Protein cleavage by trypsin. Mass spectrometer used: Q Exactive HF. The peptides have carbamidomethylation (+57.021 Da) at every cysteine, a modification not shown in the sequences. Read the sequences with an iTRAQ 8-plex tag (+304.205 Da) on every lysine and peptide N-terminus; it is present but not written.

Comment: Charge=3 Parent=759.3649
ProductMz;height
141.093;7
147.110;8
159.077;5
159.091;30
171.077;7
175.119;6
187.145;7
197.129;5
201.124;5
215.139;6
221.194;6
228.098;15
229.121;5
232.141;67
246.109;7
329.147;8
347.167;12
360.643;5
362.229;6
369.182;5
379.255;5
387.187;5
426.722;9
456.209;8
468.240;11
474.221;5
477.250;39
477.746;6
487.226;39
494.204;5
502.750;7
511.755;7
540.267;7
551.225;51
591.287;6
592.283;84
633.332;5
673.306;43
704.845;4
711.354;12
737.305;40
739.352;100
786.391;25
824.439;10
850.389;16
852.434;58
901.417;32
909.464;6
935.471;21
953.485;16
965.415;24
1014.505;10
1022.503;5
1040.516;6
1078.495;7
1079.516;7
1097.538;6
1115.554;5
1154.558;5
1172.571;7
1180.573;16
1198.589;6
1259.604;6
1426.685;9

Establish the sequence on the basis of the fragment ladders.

Converting the precursor at m/z 759.3649 (3+) to neutral mass gives 2275.073 Da.

y ladder as read from the C-terminus, with water plus a proton (19.018) as the base:
y1 175.119: +156.101 = R
y2 232.141: +57.022 = G
y3 347.167: +115.026 = tentatively D
y4 494.204: +147.037 = M(+15.99)
y5 551.225: +57.021 = G
y6 737.305: +186.080 = W
y7 850.389: +113.084 = L/I
y8 965.415: +115.026 = D
y9 1078.495: +113.080 = L/I
Step from the final y ion to the whole peptide (MH+): 1197.59 = an unassigned stretch

b-ion ladder, read starting at the N-terminus, from a single proton (1.007):
b1 362.229: +361.222 = G with the terminal +304.21
b3 592.283: +230.054 = tentatively D + D
b4 739.352: +147.069 = F
b5 852.434: +113.082 = L/I
b6 953.485: +101.051 = T
b7 1040.516: +87.031 = S
b8 1097.538: +57.022 = G
b9 1198.589: +101.051 = T
b11 1426.685: +228.096 = a gap that fits D + L/I, or E + V, or M + P, or N + N (order open)

Sequence with mass gaps: G{230.054}FLTSGTLDLWGM(+15.99){115.026}GR. Leu and Ile weigh the same, so both are written L.

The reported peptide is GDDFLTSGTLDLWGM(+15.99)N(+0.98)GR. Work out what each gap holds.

230.054 Da is DD, whose residues add up to 230.054.
115.026 Da is N(+0.98), whose residues add up to 115.027.
Total: 2275.073 Da calculated, 2275.073 Da from the precursor.

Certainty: confident
What each peak is:
- int(GT), 159.077
- immonium W, 159.091
- y1, 175.119
- int(LT-CO), 187.145
- int(LT-H2O), 197.129
- int(LT), 215.139
- int(TSG-H2O), 228.098
- y2, 232.141
- int(TSG), 246.109
- y3, 347.167
- y6-NH3++, 360.643
- b1, 362.229
- int(GTLD), 387.187
- y5-CH4SO, 487.226
- y4, 494.204
- y5, 551.225
- b3, 592.283
- y6-CH4SO, 673.306
- y6, 737.305
- b4, 739.352
- y7-CH4SO, 786.391
- a5, 824.439
- y7, 850.389
- b5, 852.434
- y8-CH4SO, 901.417
- b6-H2O, 935.471
- b6, 953.485
- y8, 965.415
- y9-CH4SO, 1014.505
- b7-H2O, 1022.503
- b7, 1040.516
- y9, 1078.495
- b8-H2O, 1079.516
- b8, 1097.538
- y11-CH4SO, 1172.571
- b9-H2O, 1180.573
- b9, 1198.589
- y12-CH4SO, 1259.604
- b11, 1426.685